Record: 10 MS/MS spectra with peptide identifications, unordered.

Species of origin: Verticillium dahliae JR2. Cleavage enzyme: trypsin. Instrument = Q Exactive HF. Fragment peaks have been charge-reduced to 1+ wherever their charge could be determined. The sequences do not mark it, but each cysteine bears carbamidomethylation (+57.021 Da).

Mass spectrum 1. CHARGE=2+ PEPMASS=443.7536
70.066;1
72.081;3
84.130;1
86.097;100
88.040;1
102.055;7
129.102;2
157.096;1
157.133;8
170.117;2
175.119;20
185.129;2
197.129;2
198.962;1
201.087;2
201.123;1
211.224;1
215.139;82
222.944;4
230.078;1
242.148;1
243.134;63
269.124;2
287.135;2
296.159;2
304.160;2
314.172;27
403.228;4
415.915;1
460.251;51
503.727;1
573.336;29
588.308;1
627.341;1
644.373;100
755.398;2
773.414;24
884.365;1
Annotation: 175.119 is y1+, 304.160 is y2+, 403.228 is y3+, 460.251 is y4+, 573.336 is y5+, 644.373 is y6+, 773.414 is y7+, 243.134 is b2+, 314.172 is b3+, 287.135 is y2-NH3+, 627.341 is y6-NH3+, 755.398 is y7-H2O+, 296.159 is b3-H2O+, 215.139 is a2+, 129.102 is GV-CO internal, 157.096 is GV internal, 157.133 is AL-CO internal, 185.129 is AL internal, 201.087 is EA internal, 242.148 is ALG internal, 72.081 is immonium V, 86.097 is immonium L/I, 102.055 is immonium E
Peptide call: LEALGVER
Assignment confidence: 0.99
Also possible: none close
PTMs: none
Elemental formula: C38H67N11O13
Theoretical neutral mass: 885.4920 Da
Matched intensity: 96%
Order not fixed by the main ion series: none

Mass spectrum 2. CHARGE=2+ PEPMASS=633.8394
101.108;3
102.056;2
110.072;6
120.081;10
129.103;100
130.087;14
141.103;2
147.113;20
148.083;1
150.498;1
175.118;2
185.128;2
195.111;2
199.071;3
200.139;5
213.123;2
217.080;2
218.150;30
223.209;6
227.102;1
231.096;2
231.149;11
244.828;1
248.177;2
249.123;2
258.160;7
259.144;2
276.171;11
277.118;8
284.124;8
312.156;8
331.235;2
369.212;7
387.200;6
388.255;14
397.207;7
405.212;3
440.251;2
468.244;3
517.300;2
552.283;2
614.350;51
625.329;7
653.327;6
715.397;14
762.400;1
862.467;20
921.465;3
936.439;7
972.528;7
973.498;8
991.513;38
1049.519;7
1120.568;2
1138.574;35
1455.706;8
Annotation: 147.113 is y1+, 218.150 is y2+, 331.235 is y3+, 388.255 is y4+, 517.300 is y5+, 614.350 is y6+, 715.397 is y7+, 862.467 is y8+, 991.513 is y9+, 1138.574 is y10+, 276.171 is b2+, 405.212 is b3+, 552.283 is b4+, 653.327 is b5+, 936.439 is b8+, 1049.519 is b9+, 1120.568 is b10+, 129.103 is y1-H2O+, 130.087 is y1-NH3+, 200.139 is y2-H2O+, 973.498 is y9-H2O+, 258.160 is b2-H2O+, 259.144 is b2-NH3+, 387.200 is b3-H2O+, 101.108 is a1+, 248.177 is a2+, 625.329 is p-NH3++, 185.128 is IA internal, 227.102 is PE internal, 249.123 is FT internal, 277.118 is FE internal, 284.124 is PEG internal, 397.207 is PEGI internal, 468.244 is PEGIA internal, 102.056 is immonium E, 120.081 is immonium F
Peptide call: KFEFTPEGIAK
Assignment confidence: 0.99
Also possible: none close
PTMs: none
Elemental formula: C60H91N13O17
Theoretical neutral mass: 1265.6656 Da
Matched intensity: 86%
Protein: Transketolase (BJF96_g2608, A0A2J8FS45)
Species: Verticillium dahliae
Order not fixed by the main ion series: none

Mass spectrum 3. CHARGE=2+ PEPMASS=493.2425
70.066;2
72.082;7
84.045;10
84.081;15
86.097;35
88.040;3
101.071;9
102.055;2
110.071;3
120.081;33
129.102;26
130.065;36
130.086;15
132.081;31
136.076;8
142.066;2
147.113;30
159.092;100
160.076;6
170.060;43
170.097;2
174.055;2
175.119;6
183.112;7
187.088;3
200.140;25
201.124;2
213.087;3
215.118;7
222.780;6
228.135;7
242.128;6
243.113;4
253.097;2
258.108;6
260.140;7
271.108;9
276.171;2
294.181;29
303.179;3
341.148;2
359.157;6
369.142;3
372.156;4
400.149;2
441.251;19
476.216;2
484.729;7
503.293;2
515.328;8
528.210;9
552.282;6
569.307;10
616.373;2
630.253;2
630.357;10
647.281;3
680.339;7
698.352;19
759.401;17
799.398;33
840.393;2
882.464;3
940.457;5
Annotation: 147.113 is y1+, 294.181 is y2+, 441.251 is y3+, 569.307 is y4+, 698.352 is y5+, 799.398 is y6+, 129.102 is y1-H2O+, 130.086 is y1-NH3+, 276.171 is y2-H2O+, 552.282 is y4-NH3+, 680.339 is y5-H2O+, 528.210 is b4-NH3+, 260.140 is a2+, 484.729 is p-NH3++, 258.108 is EQ internal, 341.148 is TEQ-H2O internal, 359.157 is TEQ internal, 84.045 is immonium E-H2O, 84.081 is immonium K-NH3, 101.071 is immonium Q, 102.055 is immonium E, 120.081 is immonium F, 159.092 is immonium W
Peptide call: WTEQFFK
Assignment confidence: 0.99
Also possible: none close
PTMs: none
Elemental formula: C49H64N10O12
Theoretical neutral mass: 984.4705 Da
Matched intensity: 55%
Protein: Cytochrome b-c1 complex subunit 2, mitochondrial (BJF96_g4910, A0A2J8D2Q4)
Species: Verticillium dahliae
Order not fixed by the main ion series: none

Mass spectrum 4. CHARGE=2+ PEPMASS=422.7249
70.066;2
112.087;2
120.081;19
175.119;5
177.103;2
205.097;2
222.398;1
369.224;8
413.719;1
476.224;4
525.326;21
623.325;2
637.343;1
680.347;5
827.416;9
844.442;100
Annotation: 175.119 is y1+, 369.224 is y3+, 525.326 is y4+, 205.097 is b2+, 476.224 is b4+, 623.325 is y5-NH3+, 680.347 is y6-NH3+, 177.103 is a2+, 413.719 is p-H2O++, 844.442 is p+, 70.066 is immonium P, 112.087 is immonium R-NH3, 120.081 is immonium F
Peptide call: FGDRPPR
Assignment confidence: 0.99
Also possible: none close
PTMs: none
Elemental formula: C37H57N13O10
Theoretical neutral mass: 843.4351 Da
Matched intensity: 94%
Protein: 40S ribosomal protein S17 (BJF96_g8573, A0A2J8BTM0)
Species: Verticillium dahliae
Order not fixed by the main ion series: F1-G2

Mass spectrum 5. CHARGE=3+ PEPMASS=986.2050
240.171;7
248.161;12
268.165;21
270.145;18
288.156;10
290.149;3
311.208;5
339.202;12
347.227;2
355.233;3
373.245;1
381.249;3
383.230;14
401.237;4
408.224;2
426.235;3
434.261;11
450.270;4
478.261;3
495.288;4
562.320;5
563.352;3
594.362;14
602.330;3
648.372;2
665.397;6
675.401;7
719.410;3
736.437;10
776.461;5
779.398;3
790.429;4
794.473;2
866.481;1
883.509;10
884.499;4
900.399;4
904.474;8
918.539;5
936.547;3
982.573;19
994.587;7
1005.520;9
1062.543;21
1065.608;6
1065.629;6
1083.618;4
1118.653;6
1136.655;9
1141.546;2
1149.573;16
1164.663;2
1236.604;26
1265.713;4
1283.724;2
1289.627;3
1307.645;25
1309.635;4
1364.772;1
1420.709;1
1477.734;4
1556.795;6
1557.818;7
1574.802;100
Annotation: 248.161 is y2+, 347.227 is y3+, 434.261 is y4+, 562.320 is y5+, 675.401 is y6+, 790.429 is y7+, 904.474 is y8+, 1005.520 is y9+, 1062.543 is y10+, 1149.573 is y11+, 1236.604 is y12+, 1307.645 is y13+, 1420.709 is y14+, 1477.734 is y15+, 1574.802 is y16+, 288.156 is b3+, 401.237 is b4+, 994.587 is b10+, 1065.629 is b11+, 1136.655 is b12+, 1283.724 is b13+, 1289.627 is y13-H2O+, 1556.795 is y16-H2O+, 779.398 is y16-NH3++, 270.145 is b3-H2O+, 383.230 is b4-H2O+, 1118.653 is b12-H2O+, 1265.713 is b13-H2O+, 1364.772 is b14-H2O+, 373.245 is a4+, 268.165 is LPG internal, 290.149 is AAF internal, 339.202 is PGIA internal, 381.249 is LPGL internal, 426.235 is PGIAS internal, 495.288 is PGLIN internal, 594.362 is PGLINV internal
Peptide call: TVSLPGLINVAAFVPGIASSGTNDLQSVTK
Assignment confidence: 0.99
Also possible: none close
PTMs: none
Elemental formula: C131H218N34O43
Theoretical neutral mass: 2955.5917 Da
Matched intensity: 76%
Order not fixed by the main ion series: T1-S3, P5-V10, T29-K30

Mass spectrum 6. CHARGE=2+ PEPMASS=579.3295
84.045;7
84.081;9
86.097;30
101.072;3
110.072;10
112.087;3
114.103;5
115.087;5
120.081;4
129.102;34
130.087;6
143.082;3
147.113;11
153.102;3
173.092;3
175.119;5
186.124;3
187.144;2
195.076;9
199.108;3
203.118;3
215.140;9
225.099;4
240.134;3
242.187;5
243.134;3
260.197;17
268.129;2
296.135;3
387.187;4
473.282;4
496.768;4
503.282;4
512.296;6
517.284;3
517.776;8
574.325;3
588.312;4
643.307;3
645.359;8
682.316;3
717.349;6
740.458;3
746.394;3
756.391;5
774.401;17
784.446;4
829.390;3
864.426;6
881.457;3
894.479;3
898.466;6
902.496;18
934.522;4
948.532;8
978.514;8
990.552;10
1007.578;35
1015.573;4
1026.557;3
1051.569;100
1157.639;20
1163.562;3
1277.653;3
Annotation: 147.113 is y1+, 260.197 is y2+, 503.282 is y5+, 574.325 is y6+, 645.359 is y7+, 774.401 is y8+, 902.496 is y9+, 1015.573 is y10+, 143.082 is b2+, 898.466 is b10+, 129.102 is y1-H2O+, 130.087 is y1-NH3+, 242.187 is y2-H2O+, 756.391 is y8-H2O+, 115.087 is a2+, 84.045 is immonium E-H2O, 84.081 is immonium K-NH3, 86.097 is immonium L/I
Peptide call: AAIKEAAAGDLK
Assignment confidence: 0.99
Also possible: none close
PTMs: none
Elemental formula: C50H88N14O17
Theoretical neutral mass: 1156.6452 Da
Matched intensity: 36%
Protein: Glyceraldehyde-3-phosphate dehydrogenase (BJF96_g223, A0A2J8EG89)
Species: Verticillium dahliae
Order not fixed by the main ion series: A8-D10

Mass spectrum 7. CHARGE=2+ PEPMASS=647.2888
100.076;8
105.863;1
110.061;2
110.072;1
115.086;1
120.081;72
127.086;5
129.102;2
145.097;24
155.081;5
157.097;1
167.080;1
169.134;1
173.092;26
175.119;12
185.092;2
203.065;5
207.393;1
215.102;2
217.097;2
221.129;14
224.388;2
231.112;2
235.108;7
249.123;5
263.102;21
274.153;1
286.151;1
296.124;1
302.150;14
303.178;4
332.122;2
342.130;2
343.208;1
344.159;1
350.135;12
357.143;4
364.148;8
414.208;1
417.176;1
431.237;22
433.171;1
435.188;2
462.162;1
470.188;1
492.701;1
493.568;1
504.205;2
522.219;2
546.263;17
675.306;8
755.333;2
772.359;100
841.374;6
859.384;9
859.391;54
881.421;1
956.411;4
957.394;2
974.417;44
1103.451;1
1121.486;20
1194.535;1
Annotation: 175.119 is y1+, 303.178 is y2+, 431.237 is y3+, 546.263 is y4+, 675.306 is y5+, 772.359 is y6+, 859.391 is y7+, 974.417 is y8+, 1121.486 is y9+, 173.092 is b2+, 435.188 is b4+, 522.219 is b5+, 286.151 is y2-NH3+, 414.208 is y3-NH3+, 755.333 is y6-NH3+, 841.374 is y7-H2O+, 956.411 is y8-H2O+, 957.394 is y8-NH3+, 155.081 is b2-H2O+, 302.150 is b3-H2O+, 417.176 is b4-H2O+, 504.205 is b5-H2O+, 145.097 is a2+, 157.097 is SP-CO internal, 167.080 is SP-H2O internal, 185.092 is SP internal, 203.065 is DS internal, 221.129 is TF-CO internal, 231.112 is TF-H2O internal, 235.108 is FD-CO internal, 249.123 is TF internal, 263.102 is FD internal, 332.122 is FDS-H2O internal, 342.130 is PED internal, 350.135 is FDS internal, 364.148 is TFD internal, 470.188 is PEDQ internal, 120.081 is immonium F
Peptide call: ATFDSPEDQQR
Assignment confidence: 0.99
Also possible: none close
PTMs: none
Elemental formula: C53H80N16O22
Theoretical neutral mass: 1292.5633 Da
Matched intensity: 91%
Protein: Saccharopine dehydrogenase [NADP(+), L-glutamate-forming] (BJF96_g1439, A0A2J8FL64)
Species: Verticillium dahliae
Order not fixed by the main ion series: A1-T2

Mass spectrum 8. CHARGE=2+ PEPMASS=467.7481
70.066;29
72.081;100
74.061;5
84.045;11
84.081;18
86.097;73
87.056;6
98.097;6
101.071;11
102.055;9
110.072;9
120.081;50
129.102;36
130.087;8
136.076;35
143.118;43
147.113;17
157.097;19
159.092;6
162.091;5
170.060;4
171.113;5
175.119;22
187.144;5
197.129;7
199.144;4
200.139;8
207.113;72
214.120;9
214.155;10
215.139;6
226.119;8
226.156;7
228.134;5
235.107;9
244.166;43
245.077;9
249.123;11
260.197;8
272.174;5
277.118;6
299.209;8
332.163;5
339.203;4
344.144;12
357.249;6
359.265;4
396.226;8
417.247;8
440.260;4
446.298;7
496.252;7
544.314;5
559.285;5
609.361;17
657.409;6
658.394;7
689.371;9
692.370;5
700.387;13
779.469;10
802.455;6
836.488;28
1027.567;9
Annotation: 147.113 is y1+, 244.166 is y2+, 357.249 is y3+, 700.387 is y6+, 235.107 is b2+, 129.102 is y1-H2O+, 130.087 is y1-NH3+, 226.156 is y2-H2O+, 207.113 is a2+, 245.077 is DE internal, 344.144 is DEV internal, 70.066 is immonium P, 72.081 is immonium V, 84.045 is immonium E-H2O, 84.081 is immonium K-NH3, 86.097 is immonium L/I, 102.055 is immonium E, 120.081 is immonium F
Peptide call: SFDEVLPK
Assignment confidence: 0.90
Also possible: none close
PTMs: none
Elemental formula: C43H67N9O14
Theoretical neutral mass: 933.4807 Da
Matched intensity: 55%
Protein: Acetoacetyl-CoA synthetase (BJF96_g7309, A0A2J8DZ56)
Species: Verticillium dahliae
Order not fixed by the main ion series: S1-F2, D3-V5

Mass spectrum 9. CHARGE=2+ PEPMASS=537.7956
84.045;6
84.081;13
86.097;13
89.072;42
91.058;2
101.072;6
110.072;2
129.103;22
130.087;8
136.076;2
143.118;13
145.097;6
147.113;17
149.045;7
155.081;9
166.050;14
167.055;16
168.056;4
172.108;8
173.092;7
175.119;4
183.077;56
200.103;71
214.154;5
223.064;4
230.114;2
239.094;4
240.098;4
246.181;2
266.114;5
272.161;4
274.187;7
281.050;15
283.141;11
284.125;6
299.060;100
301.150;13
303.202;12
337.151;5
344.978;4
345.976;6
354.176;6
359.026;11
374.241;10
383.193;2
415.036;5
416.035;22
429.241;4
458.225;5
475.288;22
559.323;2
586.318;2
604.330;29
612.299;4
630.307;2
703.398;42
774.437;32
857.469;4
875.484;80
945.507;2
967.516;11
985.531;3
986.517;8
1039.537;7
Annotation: 147.113 is y1+, 246.181 is y2+, 303.202 is y3+, 374.241 is y4+, 475.288 is y5+, 604.330 is y6+, 703.398 is y7+, 774.437 is y8+, 875.484 is y9+, 200.103 is b2+, 301.150 is b3+, 129.103 is y1-H2O+, 130.087 is y1-NH3+, 586.318 is y6-H2O+, 857.469 is y9-H2O+, 429.241 is y9-H2O++, 985.531 is y10-H2O+, 986.517 is y10-NH3+, 183.077 is b2-NH3+, 283.141 is b3-H2O+, 284.125 is b3-NH3+, 354.176 is b4-H2O+, 172.108 is a2+, 145.097 is TA-CO internal, 155.081 is TA-H2O internal, 173.092 is TA internal, 230.114 is QT internal, 272.161 is TAV internal, 84.045 is immonium E-H2O, 84.081 is immonium K-NH3, 101.072 is immonium Q
Peptide call: AQTAVETAGVK
Assignment confidence: 0.99
Also possible: none close
PTMs: none
Elemental formula: C45H79N13O17
Theoretical neutral mass: 1073.5717 Da
Matched intensity: 60%
Order not fixed by the main ion series: A1-Q2

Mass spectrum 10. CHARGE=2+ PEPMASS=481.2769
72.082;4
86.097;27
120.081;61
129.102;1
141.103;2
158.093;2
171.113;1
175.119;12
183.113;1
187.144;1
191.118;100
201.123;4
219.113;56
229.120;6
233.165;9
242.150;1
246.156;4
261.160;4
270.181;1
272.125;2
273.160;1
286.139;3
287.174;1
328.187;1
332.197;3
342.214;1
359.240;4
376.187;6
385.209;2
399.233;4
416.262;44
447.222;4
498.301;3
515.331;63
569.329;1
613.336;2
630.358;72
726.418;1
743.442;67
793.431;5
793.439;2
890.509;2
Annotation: 175.119 is y1+, 246.156 is y2+, 359.240 is y3+, 416.262 is y4+, 515.331 is y5+, 630.358 is y6+, 743.442 is y7+, 890.509 is y8+, 219.113 is b2+, 332.197 is b3+, 447.222 is b4+, 158.093 is y1-NH3+, 342.214 is y3-NH3+, 399.233 is y4-NH3+, 498.301 is y5-NH3+, 613.336 is y6-NH3+, 726.418 is y7-NH3+, 191.118 is a2+, 171.113 is GL internal, 201.123 is LD-CO internal, 229.120 is LD internal, 233.165 is FL-CO internal, 242.150 is GLA internal, 261.160 is FL internal, 270.181 is VGL internal, 272.125 is DVG internal, 328.187 is LDV internal, 376.187 is FLD internal, 385.209 is LDVG internal, 72.082 is immonium V, 86.097 is immonium L/I, 120.081 is immonium F
Peptide call: AFLDVGLAR
Assignment confidence: 0.99
Also possible: none close
PTMs: none
Elemental formula: C44H72N12O12
Theoretical neutral mass: 960.5393 Da
Matched intensity: 97%
Order not fixed by the main ion series: none